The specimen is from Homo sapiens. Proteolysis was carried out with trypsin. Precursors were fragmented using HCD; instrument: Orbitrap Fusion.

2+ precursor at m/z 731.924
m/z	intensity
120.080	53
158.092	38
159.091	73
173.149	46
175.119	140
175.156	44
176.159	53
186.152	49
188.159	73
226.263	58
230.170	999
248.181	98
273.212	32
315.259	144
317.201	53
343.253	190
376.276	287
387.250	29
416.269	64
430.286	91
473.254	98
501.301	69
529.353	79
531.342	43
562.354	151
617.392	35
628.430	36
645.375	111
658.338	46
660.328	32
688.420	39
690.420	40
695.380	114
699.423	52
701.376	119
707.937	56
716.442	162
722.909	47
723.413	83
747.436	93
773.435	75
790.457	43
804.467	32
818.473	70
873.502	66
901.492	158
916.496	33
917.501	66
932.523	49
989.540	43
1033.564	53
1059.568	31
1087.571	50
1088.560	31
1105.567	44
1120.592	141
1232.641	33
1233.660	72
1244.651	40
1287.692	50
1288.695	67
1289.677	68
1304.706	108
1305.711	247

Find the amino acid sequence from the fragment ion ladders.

The precursor's neutral mass is 1461.833 Da, given m/z 731.924 and charge 2+.

Take water plus a proton (19.018) as the start and read the y series from the C-terminus:
y1 376.276: +357.258 = K(+229.16)
y2 562.354: +186.078 = W
y3 690.420: +128.066 = Q
y4 747.436: +57.016 = G
y5 818.473: +71.037 = A
y6 932.523: +114.050 = N
y7 1033.564: +101.041 = T
y8 1120.592: +87.028 = S
From the end of the y ladder to the whole peptide (MH+): 342.25 = L/I with the terminal +229.16

b series, read from the N-terminus, starting from a proton (1.007):
b1 343.253: +342.246 = L/I with the terminal +229.16
b2 430.286: +87.033 = S
b4 645.375: +215.089 = a gap that fits N + T, or Q + S (order open)
b? 773.435: +128.060 = a gap that fits Q, or A + G (order open)
b? 901.492: +128.057 = Q
b? 1087.571: +186.079 = W
MH+ minus water minus the last b ion: 357.26 = K(+229.16)

The spectrum is assigned to [TMT6plex]-LSTNAGQWK[TMT6plex], calculated mass 1461.835 Da. The steps do not tell L from I, so the letters chosen there are not shown by the ladders.

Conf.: 99%
Peak assignments:
* 376.276 = y1
* 562.354 = y2
* 690.420 = y3
* 747.436 = y4
* 818.473 = y5
* 932.523 = y6
* 1033.564 = y7
* 1120.592 = y8
* 343.253 = b1
* 430.286 = b2
* 645.375 = b4
* 773.435 = b6
* 901.492 = b7
* 1087.571 = b8
* 315.259 = a1
* 873.502 = a7
* 723.413 = precursor-17(2+)
* 159.091 = immonium W
* 230.170 = whole tag